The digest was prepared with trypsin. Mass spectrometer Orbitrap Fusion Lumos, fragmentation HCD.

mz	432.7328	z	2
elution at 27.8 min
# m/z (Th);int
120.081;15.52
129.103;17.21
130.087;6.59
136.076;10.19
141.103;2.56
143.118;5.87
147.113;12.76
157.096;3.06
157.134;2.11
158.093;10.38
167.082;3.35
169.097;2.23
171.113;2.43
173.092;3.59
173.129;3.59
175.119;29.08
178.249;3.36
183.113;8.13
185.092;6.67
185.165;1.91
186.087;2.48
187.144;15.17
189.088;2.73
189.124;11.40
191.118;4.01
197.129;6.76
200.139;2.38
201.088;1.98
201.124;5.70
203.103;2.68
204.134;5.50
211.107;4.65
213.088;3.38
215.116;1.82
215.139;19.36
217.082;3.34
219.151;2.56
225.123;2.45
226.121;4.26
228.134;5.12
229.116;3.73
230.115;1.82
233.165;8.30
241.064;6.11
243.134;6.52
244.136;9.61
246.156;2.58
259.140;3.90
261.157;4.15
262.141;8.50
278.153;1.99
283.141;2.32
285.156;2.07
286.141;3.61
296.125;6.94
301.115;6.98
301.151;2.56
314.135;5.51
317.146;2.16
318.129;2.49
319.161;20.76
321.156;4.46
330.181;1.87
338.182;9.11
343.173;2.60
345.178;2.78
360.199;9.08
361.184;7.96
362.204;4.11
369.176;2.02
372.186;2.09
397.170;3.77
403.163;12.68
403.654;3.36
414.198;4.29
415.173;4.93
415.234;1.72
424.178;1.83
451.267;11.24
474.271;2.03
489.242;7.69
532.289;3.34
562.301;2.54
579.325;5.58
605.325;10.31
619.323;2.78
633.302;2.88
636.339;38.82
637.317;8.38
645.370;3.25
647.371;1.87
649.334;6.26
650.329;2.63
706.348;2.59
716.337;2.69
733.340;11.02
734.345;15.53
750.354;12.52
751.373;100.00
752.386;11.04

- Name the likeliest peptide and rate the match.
  LN[Deamidated]GQIYR
Assignment confidence: 0.99

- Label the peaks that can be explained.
  175.119 (y1); 338.182 (y2); 451.267 (y3); 579.325 (y4); 751.373 (y6); 229.116 (b2); 286.141 (b3); 414.198 (b4); 158.093 (y1-NH3); 321.156 (y2-NH3); 562.301 (y4-NH3); 619.323 (y5-NH3); 734.345 (y6-NH3); 211.107 (b2-H2O); 397.170 (b4-NH3); 201.124 (a2); 301.115 (int(N[Deamidated]GQ)); 136.076 (imm. Y)

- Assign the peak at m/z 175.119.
  m/z 175.119: y1, the last residue (R), charge 1+.

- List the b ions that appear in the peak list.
  b2, b3 and b4.

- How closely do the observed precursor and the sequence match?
  The calculated m/z equals 432.7323; accordingly, the error equals +1.1 ppm.

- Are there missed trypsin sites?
  No.